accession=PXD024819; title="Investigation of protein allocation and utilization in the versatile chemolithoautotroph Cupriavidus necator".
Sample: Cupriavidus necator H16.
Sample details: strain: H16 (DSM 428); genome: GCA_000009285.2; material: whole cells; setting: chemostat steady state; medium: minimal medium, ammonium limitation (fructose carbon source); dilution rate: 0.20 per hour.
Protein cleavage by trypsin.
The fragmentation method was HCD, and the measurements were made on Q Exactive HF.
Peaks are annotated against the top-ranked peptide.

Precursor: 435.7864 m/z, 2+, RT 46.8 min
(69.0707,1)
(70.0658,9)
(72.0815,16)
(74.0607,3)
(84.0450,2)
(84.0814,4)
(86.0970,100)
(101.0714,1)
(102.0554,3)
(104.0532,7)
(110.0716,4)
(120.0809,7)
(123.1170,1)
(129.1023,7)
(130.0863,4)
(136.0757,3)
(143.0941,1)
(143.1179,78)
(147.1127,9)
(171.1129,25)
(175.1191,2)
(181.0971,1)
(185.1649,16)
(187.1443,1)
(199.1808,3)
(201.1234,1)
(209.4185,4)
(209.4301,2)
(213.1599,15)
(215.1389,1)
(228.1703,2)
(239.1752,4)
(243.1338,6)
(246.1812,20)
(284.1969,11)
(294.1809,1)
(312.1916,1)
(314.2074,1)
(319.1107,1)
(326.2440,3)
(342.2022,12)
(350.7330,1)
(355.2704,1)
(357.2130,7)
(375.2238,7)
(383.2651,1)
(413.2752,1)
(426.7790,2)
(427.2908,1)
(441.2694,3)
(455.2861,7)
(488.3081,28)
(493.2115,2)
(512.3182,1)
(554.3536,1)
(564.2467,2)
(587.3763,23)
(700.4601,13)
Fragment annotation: 86.0970 = Imm-L/I; 143.1179 = a2; 488.3081 = y4; 171.1129 = b2; 587.3763 = y5; 246.1812 = y2; 185.1649 = int(LV-CO); 72.0815 = Imm-V; 213.1599 = int(LV); 700.4601 = y6; 342.2022 = int(VLE); 284.1969 = b3; 147.1127 = y1; 375.2238 = y3; 129.1023 = y1-H2O; 357.2130 = y3-H2O; 455.2861 = int(LVLE); 243.1338 = int(LE); 84.0814 = Imm-K-NH3; 130.0863 = y1-NH3; 326.2440 = int(LLV); 102.0554 = Imm-E; 441.2694 = int(VLEV); 84.0450 = Imm-E-H2O; 228.1703 = y2-H2O; 426.7790 = parent-H2O(2+); 215.1389 = int(LE-CO); 383.2651 = b4; 350.7330 = y6(2+); 355.2704 = a4
Peptide: GLLVLEVK
Match probability: 99%
Mods: none | Calculated monoisotopic mass: 869.5586 Da | Mass error: -0.4 ppm | Intensity explained: 86% | Cleavages seen: 6 of 7 | Protein's organism: Cupriavidus necator